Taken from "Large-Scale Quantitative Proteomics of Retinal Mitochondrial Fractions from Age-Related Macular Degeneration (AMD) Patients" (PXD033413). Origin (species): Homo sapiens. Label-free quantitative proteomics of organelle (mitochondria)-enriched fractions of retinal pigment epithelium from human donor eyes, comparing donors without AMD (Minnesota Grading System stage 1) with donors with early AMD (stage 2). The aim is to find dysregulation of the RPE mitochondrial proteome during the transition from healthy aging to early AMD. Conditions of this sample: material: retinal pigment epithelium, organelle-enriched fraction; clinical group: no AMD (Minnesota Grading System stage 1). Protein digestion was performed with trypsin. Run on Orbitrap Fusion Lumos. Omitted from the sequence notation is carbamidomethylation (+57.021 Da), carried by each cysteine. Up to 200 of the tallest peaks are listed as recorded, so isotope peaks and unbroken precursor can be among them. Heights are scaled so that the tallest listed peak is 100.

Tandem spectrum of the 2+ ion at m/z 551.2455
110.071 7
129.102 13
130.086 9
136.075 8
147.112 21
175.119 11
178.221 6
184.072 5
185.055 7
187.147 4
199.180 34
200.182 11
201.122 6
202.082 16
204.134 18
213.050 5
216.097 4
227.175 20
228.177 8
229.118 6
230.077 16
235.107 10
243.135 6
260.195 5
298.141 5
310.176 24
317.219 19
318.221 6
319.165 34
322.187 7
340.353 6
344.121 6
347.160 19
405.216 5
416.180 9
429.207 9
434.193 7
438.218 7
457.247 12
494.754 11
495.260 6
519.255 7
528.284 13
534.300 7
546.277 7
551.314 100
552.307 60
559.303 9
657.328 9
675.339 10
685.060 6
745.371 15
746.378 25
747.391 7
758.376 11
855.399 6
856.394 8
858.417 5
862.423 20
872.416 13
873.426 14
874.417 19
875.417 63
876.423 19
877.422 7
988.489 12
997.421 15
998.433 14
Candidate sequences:
1. NDNTEAFYK, 99%
PTMs: none
Formula: C48H68N12O18
Precursor error: -0.9 ppm
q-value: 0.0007
Protein: DnaJ homolog subfamily C member 3 (DNAJC3, Q13217)
Protein positions: 219-227
Observed mass: 1100.476 Da
Assigned peaks:
| m/z | ion |
|---|---|
| 129.102 | y1-H2O |
| 130.086 | y1-NH3 |
| 136.075 | Imm-Y |
| 147.112 | y1 |
| 202.082 | a2 |
| 213.050 | b2-NH3 |
| 230.077 | b2 |
| 310.176 | y2 |
| 344.121 | b3 |
| 416.180 | int NTEA |
| 457.247 | y3 |
| 528.284 | y4 |
| 657.328 | y5 |
| 758.376 | y6 |
| 855.399 | y7-NH3 |
| 872.416 | y7 |
| 873.426 | y7+i |